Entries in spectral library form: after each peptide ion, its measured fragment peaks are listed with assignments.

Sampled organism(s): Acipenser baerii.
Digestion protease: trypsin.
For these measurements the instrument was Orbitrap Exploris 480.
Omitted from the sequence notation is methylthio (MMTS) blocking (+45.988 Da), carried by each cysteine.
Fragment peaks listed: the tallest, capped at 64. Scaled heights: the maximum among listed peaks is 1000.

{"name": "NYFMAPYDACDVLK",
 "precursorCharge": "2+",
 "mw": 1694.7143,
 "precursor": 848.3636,
 "peaks": [[101.071, 82], [104.052, 63, "imm(M)"], [110.071, 79], [120.081, 465, "imm(F)"], [130.083, 59], [136.075, 392, "imm(Y)"], [147.113, 93, "y1"], [159.092, 67], [169.129, 303], [171.112, 74], [175.118, 67], [183.149, 56], [186.124, 41], [197.128, 113], [199.130, 184], [201.102, 97], [203.121, 144], [213.087, 39], [227.139, 104], [231.117, 66], [233.109, 146], [237.123, 457], [250.119, 732, "a2"], [260.147, 134], [265.118, 76], [278.113, 453, "b2"], [283.144, 43], [298.176, 83], [302.151, 119], [304.129, 50], [314.128, 47], [320.155, 42], [359.266, 43, "y3"], [376.150, 142, "int(PYD)"], [393.241, 43], [397.181, 46], [408.158, 104, "b3-NH3"], [425.182, 758, "b3"], [435.134, 44, "int(ACDV)"], [447.187, 72, "int(APYD)"], [451.204, 97], [529.173, 94], [535.238, 91, "y9^2"], [547.187, 110], [604.235, 152], [618.223, 101], [621.271, 117], [671.370, 131], [694.325, 187, "y6"], [711.209, 325, "int(PYDACD)"], [809.334, 215], [837.351, 230], [872.486, 248], [1069.470, 1000, "y9"], [1140.506, 383, "y10"], [1271.550, 248, "y11"], [1418.625, 124, "y12"], [1693.861, 336]]}
Probability correct: 0.99

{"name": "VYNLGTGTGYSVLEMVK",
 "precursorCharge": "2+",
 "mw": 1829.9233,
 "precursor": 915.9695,
 "peaks": [[101.071, 97], [110.071, 112], [120.081, 132], [129.103, 194, "y1-H2O"], [136.075, 481, "imm(Y)"], [147.108, 216], [159.092, 175], [170.055, 92], [173.111, 176], [175.118, 407], [183.113, 110], [212.106, 73], [228.136, 203], [230.302, 72], [235.144, 424, "a2"], [243.135, 147], [246.182, 139, "y2"], [263.138, 539, "b2"], [278.113, 316], [294.147, 101], [299.210, 173], [316.152, 115], [330.138, 84], [347.167, 243], [377.172, 889], [380.147, 88], [401.222, 280], [412.293, 93], [460.251, 238], [506.268, 257, "y4"], [619.350, 269, "y5"], [646.351, 501], [777.395, 832], [805.448, 278, "y7"], [848.427, 524], [898.479, 182], [932.478, 242], [949.479, 901], [1025.539, 418, "y9"], [1078.519, 619], [1178.569, 262], [1183.619, 481, "y11"], [1258.653, 346], [1284.671, 380, "y12"], [1323.665, 289, "y13-H2O"], [1341.664, 1000, "y13"], [1554.688, 219]]}
Probability correct: 0.99

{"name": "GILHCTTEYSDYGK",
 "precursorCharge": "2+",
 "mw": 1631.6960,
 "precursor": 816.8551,
 "peaks": [[101.071, 200], [104.053, 123], [110.071, 850, "imm(H)"], [120.081, 86], [129.101, 798, "y1-H2O"], [130.064, 210], [133.061, 203], [136.076, 523, "imm(Y)"], [143.118, 197, "a2"], [147.102, 459], [157.133, 291], [159.091, 76], [171.102, 264], [173.092, 70], [175.119, 97], [201.105, 114], [204.129, 443], [205.051, 223], [219.081, 74], [223.155, 109], [230.113, 308], [232.129, 137], [244.093, 89], [251.152, 217], [265.056, 129], [276.101, 187], [287.063, 99], [289.139, 277], [307.150, 200], [314.135, 72], [318.148, 84], [329.183, 123], [357.178, 73], [360.161, 74], [367.196, 371, "y3"], [393.247, 295], [402.226, 304], [421.256, 194, "b4"], [427.229, 215], [482.225, 114, "y4"], [493.146, 93], [500.222, 91], [506.265, 99], [515.278, 78], [530.745, 80], [564.235, 170], [569.257, 281, "y5"], [732.314, 320, "y6"], [751.356, 294], [866.471, 203], [901.396, 164, "b8"], [1004.534, 164], [1021.548, 134], [1029.537, 364], [1060.477, 317], [1063.458, 441, "y9"], [1142.622, 152], [1212.444, 760, "y10"], [1215.532, 162], [1266.523, 207, "b11"], [1349.511, 1000, "y11"], [1430.758, 553], [1447.743, 121], [1614.719, 208]]}
Probability correct: 0.99

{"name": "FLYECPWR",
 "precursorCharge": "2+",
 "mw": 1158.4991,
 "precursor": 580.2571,
 "peaks": [[110.071, 13], [117.505, 10], [120.080, 721, "imm(F)"], [127.087, 13], [131.071, 13], [136.076, 190, "imm(Y)"], [143.117, 109], [147.114, 16], [155.081, 58], [159.091, 20, "imm(W)"], [171.113, 23], [175.119, 84, "y1"], [185.164, 14], [187.145, 16], [191.082, 31], [199.181, 26], [201.122, 15], [217.133, 171], [219.151, 22], [223.108, 14], [227.176, 27], [233.165, 486, "a2"], [245.128, 101], [249.160, 42, "int(LY-CO)"], [261.160, 155, "b2"], [265.122, 60], [274.189, 43], [277.155, 20, "int(LY)"], [284.163, 15], [293.114, 36, "int(YE)"], [302.150, 21], [320.160, 374], [328.166, 56], [339.203, 19], [346.177, 98], [378.126, 45], [397.228, 53], [403.229, 26], [441.223, 74, "y3-NH3"], [458.251, 117, "y3"], [607.248, 281, "y4"], [716.321, 562], [736.291, 330, "y5"], [899.354, 1000, "y6"], [916.437, 210], [1012.441, 143, "y7"], [1063.508, 98], [1422.684, 46], [1525.722, 94], [1569.750, 77]]}
Probability correct: 0.99